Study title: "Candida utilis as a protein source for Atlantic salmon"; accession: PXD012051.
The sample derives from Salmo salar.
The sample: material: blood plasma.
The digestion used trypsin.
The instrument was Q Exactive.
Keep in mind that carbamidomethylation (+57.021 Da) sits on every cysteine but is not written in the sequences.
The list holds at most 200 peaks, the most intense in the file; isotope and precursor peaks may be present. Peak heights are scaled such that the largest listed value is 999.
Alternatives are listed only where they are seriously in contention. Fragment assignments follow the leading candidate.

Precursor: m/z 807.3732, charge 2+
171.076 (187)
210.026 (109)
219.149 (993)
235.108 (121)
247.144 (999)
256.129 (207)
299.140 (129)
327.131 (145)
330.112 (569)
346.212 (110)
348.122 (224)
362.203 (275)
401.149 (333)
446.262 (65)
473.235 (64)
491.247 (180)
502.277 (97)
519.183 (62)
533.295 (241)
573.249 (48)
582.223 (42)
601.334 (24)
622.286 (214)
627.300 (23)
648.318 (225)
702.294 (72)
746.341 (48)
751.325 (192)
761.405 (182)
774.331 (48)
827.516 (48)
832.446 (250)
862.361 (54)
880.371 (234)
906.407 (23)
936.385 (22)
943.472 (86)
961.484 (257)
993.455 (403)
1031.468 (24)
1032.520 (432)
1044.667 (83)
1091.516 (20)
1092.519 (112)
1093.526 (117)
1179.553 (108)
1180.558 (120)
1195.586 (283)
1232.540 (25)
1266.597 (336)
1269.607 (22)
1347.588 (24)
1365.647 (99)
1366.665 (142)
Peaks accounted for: 330.112 = b3-18, 348.122 = b3, 401.149 = b4-18, 446.262 = y4, 533.295 = y5, 582.223 = b5, 648.318 = y6, 761.405 = y7, 832.446 = y8, 943.472 = y9-18, 961.484 = y9, 1032.520 = y10, 1195.586 = y11
Interpretation: DMTAYAEALDSDALK
Match confidence: 0.99
PTMs: none
Formula: C68H108N16O27S
Theoretical neutral mass: 1612.7291 Da
Precursor mass error: +1.7 ppm
Bonds covered: 9 of 14
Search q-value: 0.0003
Protein match: Apolipoprotein A-IV (APOA4, B5XCQ3)
Precursor neutral mass: 1612.732 Da
Probably co-isolated: VFVSSVIEEMESQK (2+), giving 247.144 = b2, 346.212 = b3, 362.203 = y3, 491.247 = y4, 622.286 = y5, 751.325 = y6, 880.371 = y7, 993.455 = y8, 1092.519 = y9, 1179.553 = y10